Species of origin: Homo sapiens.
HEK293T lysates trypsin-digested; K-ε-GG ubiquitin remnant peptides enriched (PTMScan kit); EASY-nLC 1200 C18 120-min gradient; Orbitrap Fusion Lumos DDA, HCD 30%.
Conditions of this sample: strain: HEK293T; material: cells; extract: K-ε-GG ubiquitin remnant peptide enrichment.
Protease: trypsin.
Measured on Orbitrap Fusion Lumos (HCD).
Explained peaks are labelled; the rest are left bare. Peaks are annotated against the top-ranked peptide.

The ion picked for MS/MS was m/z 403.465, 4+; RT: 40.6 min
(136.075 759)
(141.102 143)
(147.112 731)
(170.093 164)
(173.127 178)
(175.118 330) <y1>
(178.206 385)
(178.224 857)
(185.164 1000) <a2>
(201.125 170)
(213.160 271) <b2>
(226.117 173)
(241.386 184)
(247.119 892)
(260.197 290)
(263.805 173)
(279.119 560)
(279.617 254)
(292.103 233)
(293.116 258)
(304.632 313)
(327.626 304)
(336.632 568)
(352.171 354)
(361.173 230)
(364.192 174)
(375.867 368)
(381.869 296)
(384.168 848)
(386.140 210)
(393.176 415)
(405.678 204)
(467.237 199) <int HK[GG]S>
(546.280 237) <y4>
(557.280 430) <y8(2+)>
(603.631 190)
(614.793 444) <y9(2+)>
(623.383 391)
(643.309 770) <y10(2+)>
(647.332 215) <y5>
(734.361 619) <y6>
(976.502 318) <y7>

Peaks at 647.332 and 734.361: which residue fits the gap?
The gap comes to 87.029. The residue that fits is serine (S), residue mass 87.032.

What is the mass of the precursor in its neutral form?
1609.831 Da, obtained as 4 × (m/z − 1.00728).

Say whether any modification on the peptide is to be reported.
Yep: a diglycine remnant of ubiquitin on K7.

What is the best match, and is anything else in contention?
LVIGDHK[GG]STSHFR (secure)

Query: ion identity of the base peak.
At m/z 185.164: a2, corresponding to the first 2 residues (LV), charge 1+, minus CO.